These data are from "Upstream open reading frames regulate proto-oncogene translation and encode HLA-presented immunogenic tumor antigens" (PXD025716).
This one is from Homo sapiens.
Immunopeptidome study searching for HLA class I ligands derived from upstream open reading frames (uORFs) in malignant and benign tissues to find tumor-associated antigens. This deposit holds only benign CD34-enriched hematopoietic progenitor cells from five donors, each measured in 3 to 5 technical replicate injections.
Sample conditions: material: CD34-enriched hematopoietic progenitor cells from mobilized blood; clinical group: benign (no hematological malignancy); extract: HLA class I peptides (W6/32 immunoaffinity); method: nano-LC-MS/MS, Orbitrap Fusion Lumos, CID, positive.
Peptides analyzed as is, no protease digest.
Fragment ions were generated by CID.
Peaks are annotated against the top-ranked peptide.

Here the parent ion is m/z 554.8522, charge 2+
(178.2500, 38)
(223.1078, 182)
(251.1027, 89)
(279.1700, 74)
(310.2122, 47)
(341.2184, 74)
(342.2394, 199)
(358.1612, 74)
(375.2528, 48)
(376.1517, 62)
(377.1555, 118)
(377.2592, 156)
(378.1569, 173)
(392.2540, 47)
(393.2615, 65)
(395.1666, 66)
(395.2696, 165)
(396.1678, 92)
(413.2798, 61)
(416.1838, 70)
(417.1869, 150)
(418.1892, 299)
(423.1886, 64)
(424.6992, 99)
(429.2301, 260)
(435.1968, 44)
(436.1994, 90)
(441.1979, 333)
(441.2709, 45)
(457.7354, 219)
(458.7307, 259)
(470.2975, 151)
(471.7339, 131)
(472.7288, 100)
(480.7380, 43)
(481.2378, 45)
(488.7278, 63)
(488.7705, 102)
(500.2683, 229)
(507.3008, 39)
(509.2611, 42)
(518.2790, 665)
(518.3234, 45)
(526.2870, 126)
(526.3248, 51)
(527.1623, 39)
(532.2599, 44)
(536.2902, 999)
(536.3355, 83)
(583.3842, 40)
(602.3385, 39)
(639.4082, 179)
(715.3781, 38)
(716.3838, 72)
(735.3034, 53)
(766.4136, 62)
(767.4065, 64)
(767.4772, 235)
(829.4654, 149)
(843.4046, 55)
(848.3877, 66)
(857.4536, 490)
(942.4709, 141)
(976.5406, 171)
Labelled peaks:
- y3, 342.24
- b6, 639.41
- y4, 470.30
- b5, 526.32
- y5, 583.38
Call: ALIEVLQPLI (0.90)
PTMs: none
Chemical formula: C53H93N11O14
Theoretical neutral mass: 1107.6903 Da
Explained intensity: 7%
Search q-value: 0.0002
From protein: Tryptophan--tRNA ligase, cytoplasmic (WARS1, P23381)
Protein positions: 433-442
Species: Homo sapiens
Probable second peptide in the scan: ILNPYNLFL, 2+, precursor 553.82. Ions: y2 279.17, b3 341.22, y3 392.25, b6 715.38, y6 766.41